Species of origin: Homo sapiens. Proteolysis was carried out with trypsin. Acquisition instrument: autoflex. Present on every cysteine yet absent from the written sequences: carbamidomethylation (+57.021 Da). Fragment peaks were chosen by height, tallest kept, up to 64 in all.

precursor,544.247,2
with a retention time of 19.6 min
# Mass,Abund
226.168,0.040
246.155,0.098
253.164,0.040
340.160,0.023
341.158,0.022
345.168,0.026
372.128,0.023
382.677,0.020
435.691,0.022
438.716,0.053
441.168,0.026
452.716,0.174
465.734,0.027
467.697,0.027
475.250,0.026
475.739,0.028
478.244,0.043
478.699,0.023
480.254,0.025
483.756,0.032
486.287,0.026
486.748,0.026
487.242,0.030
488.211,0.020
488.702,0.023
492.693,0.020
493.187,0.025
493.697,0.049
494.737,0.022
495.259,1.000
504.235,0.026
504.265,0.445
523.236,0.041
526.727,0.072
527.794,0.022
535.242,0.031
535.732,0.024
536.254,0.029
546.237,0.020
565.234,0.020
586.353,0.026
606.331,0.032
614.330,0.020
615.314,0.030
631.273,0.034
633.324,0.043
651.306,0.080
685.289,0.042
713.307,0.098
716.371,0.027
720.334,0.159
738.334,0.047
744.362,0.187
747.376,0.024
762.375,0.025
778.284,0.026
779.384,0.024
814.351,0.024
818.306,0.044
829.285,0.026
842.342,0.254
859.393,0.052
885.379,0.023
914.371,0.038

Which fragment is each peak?
y(2) = 246.155 | y(4) = 504.235 | y(5) = 651.306 | y(6) = 818.306 | b(5) = 713.307 | b(6) = 842.342 | y(6)-H3PO4 = 720.334 | y(7)-H3PO4^2 = 438.716 | y(7)-H2O^2 = 478.699 | b(2)-NH3 = 253.164 | b(6)-H3PO4 = 744.362 | a(6) = 814.351 | parent-H3PO4^2 = 495.259 | parent-H2O^2 = 535.242 | parent-NH3^2 = 535.732

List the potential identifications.
IRS[Phospho]FEEAR 99%

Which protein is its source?
Serine/threonine-protein phosphatase 2B catalytic subunit gamma isoform (PPP3CC, P48454), residues 461 to 468.

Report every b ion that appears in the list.
b5 and b6.